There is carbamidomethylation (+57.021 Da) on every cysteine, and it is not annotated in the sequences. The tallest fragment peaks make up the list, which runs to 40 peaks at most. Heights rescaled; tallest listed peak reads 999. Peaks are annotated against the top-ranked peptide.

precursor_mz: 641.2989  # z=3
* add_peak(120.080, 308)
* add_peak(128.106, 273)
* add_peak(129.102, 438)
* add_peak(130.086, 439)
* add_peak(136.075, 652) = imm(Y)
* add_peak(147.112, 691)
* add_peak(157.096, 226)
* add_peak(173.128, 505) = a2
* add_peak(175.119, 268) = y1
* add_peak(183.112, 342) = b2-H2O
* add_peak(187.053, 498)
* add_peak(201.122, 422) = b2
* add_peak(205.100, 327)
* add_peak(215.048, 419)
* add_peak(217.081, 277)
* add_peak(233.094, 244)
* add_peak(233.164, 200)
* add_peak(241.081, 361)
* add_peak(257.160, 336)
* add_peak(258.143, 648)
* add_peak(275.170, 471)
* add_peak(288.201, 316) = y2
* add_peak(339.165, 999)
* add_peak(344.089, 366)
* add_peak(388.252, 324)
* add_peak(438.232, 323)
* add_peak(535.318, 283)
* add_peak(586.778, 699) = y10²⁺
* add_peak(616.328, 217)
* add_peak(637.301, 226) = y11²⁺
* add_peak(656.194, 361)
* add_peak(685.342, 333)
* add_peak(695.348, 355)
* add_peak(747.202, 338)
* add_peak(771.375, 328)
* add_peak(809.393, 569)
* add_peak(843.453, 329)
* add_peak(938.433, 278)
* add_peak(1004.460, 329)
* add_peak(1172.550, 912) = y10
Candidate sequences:
  VTMTTDTSTSTAYME[Methyl]LR (less likely, 30%)
Precursor neutral mass: 1920.875 Da

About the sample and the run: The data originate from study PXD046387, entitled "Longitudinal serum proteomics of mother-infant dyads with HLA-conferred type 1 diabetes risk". The sample derives from Homo sapiens. Sample conditions: material: serum; clinical group: HLA-conferred type 1 diabetes risk; time: time of delivery. Digestion protease: trypsin. The mass spectrometer used was Q Exactive HF, with HCD as the fragmentation method.